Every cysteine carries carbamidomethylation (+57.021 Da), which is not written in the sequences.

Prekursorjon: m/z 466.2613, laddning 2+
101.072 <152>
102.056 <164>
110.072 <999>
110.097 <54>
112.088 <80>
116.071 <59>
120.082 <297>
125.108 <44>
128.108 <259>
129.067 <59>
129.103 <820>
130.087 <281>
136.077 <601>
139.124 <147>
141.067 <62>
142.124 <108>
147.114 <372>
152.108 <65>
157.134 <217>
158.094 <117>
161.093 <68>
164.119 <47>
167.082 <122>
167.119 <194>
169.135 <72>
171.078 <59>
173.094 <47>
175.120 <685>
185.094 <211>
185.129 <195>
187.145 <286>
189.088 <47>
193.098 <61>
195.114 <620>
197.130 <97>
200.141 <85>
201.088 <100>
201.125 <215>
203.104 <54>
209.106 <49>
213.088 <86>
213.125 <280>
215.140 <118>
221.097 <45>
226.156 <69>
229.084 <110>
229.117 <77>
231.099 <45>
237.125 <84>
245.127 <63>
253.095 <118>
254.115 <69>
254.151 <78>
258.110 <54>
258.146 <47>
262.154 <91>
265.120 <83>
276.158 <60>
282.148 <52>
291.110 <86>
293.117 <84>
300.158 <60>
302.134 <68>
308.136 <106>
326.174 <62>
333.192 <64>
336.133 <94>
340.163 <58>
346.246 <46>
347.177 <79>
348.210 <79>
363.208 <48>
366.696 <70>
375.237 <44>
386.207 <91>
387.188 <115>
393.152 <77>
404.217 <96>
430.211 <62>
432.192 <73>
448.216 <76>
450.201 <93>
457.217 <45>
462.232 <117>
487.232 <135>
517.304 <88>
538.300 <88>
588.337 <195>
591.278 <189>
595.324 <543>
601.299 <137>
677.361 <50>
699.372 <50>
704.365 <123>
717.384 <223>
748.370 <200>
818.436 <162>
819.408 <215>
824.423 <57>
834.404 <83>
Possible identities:
- LTEAIQEK | 99%
Chemical formula: C40H70N10O15 | Monoisotopic mass: 930.5022 Da | Precursor error: +6.3 ppm | Explained intensity: 24% | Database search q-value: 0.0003 | Measured neutral mass: 930.508 Da | Residues the ladder does not order: none
Annotation:
y1	147.11
y2	276.16
y3	404.22
y4	517.30
y5	588.34
y6	717.38
y7	818.44
b2	215.14
y1-18	129.10
y1-17	130.09
y2-18	258.15
y3-18	386.21
y3-17	387.19
y6-18	699.37
b2-18	197.13
b3-18	326.17
a2	187.15
Q immonium	101.07
E immonium	102.06

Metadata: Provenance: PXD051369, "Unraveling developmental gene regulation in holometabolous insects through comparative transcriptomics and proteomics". The sample is from Bombyx mori. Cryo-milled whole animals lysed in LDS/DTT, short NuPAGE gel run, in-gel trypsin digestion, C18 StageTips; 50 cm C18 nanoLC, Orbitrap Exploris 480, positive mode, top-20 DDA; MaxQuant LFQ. The proteins were cleaved with trypsin. Spectra were acquired by HCD fragmentation; the instrument was Orbitrap Exploris 480.